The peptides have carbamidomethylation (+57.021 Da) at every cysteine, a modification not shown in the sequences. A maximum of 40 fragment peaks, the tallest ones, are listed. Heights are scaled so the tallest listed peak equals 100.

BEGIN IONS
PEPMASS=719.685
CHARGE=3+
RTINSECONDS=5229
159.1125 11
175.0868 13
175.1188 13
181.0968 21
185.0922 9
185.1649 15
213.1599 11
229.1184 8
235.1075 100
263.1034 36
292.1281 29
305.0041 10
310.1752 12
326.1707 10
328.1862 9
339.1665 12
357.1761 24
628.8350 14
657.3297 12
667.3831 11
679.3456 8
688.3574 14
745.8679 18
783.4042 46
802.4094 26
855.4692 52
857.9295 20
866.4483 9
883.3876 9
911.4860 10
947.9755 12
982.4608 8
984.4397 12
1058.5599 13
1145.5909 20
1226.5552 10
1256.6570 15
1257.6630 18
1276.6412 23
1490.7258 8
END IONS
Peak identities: -
Shortlist: no confident match

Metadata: The peptides result from digestion with trypsin. Instrument: Q Exactive HF-X (fragmentation by HCD).